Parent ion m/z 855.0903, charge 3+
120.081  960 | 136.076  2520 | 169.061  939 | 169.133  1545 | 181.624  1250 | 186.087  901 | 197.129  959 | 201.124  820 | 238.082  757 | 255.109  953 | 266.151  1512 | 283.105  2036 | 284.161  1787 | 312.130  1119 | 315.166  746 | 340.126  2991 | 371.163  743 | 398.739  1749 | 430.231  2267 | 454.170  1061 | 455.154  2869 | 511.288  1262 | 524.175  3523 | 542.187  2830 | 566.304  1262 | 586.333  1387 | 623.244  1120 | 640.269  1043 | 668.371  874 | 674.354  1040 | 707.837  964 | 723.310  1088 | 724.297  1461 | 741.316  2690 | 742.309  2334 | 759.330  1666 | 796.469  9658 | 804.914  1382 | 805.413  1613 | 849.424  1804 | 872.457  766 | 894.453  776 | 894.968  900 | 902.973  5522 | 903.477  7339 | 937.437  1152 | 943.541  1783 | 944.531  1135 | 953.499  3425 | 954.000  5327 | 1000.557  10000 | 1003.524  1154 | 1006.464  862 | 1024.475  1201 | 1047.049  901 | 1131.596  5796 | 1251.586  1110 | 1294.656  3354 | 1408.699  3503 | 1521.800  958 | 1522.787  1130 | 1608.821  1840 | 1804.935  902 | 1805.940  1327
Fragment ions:
- 430.231: y4
- 586.333: y5
- 796.469: y7
- 398.739: y7²⁺
- 943.541: y8
- 1000.557: y9
- 1131.596: y10
- 566.304: y10²⁺
- 1294.656: y11
- 1408.699: y12
- 1521.800: y13
- 1608.821: y14
- 804.914: y14²⁺
- 1804.935: y16
- 902.973: y16²⁺
- 953.499: y17²⁺
- 186.087: b2
- 759.330: b9
- 315.166: y3-H2O
- 894.453: y16-NH3²⁺
- 169.061: b2-NH3
- 283.105: b4-NH3
- 340.126: b5-NH3
- 454.170: b6-H2O
- 455.154: b6-NH3
- 542.187: b7-NH3
- 640.269: b8-H2O
- 741.316: b9-H2O
- 742.309: b9-NH3
- 937.437: b11-H2O
- 1024.475: b12-H2O
- 1251.586: b14-H2O
- 849.424: p-NH3³⁺
- 169.133: PV-CO internal
- 197.129: PV internal
- 201.124: VT internal
- 266.151: PVS-H2O internal
- 284.161: PVS internal
- 511.288: PVSLN internal
- 674.354: PVSLNY internal
- 120.081: F immonium
- 136.076: Y immonium
- 805.413: y14²⁺ isotope
- 903.477: y16²⁺ isotope
- 954.000: y17²⁺ isotope
- 1805.940: y16 isotope
Suggested sequence: QGGGGDSVTPVSLNYMGFPLRPGEK, probability 99%
Mods: none
Chemical formula: C112H175N31O36S
Calculated monoisotopic mass: 2562.2537 Da
Mass error: -1.8 ppm
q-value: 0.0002
Observed mass: 2562.249 Da

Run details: Source species: Arabidopsis thaliana. Experimental condition: genotype: DCS3 overexpression (HA tag); treatment: immunoprecipitation bait DCS3 (HA tag). The peptides come from proteins digested with trypsin. Note that the data were acquired on Orbitrap Fusion with HCD fragmentation.